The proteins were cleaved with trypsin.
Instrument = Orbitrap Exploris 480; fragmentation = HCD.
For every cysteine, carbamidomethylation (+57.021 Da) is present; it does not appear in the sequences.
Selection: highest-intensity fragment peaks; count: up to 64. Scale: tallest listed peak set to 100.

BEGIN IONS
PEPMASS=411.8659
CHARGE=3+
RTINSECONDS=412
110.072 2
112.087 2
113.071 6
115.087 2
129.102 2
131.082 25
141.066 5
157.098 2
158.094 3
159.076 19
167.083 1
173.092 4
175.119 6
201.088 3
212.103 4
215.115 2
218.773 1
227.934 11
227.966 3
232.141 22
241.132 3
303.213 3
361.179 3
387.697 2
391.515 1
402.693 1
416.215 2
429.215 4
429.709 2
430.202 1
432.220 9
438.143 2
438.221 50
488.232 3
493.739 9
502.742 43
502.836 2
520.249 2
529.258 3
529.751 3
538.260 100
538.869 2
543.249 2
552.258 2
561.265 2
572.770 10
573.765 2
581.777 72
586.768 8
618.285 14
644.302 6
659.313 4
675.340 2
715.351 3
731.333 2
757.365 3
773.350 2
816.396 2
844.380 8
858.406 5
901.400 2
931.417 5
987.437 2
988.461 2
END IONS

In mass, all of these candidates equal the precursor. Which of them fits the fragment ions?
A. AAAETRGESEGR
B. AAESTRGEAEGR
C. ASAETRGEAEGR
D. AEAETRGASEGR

C
The b and y ions that match come to 4 for A, 9 for B, 11 for C and 5 for D.

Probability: 99%
Peaks accounted for: {"175.119": "y1", "232.141": "y2", "432.220": "y4", "561.265": "y5", "618.285": "y6", "387.697": "y7^2+", "438.221": "y8^2+", "502.742": "y9^2+", "538.260": "y10^2+", "581.777": "y11^2+", "159.076": "b2", "158.094": "y1-17", "215.115": "y2-17", "543.249": "y5-18", "757.365": "y7-17", "858.406": "y8-17", "429.215": "y8-18^2+", "429.709": "y8-17^2+", "493.739": "y9-18^2+", "529.258": "y10-18^2+", "529.751": "y10-17^2+", "572.770": "y11-18^2+", "141.066": "b2-18", "212.103": "b3-18", "131.082": "a2", "173.092": "int. AE-28", "201.088": "int. AE", "112.087": "immonium R-17"}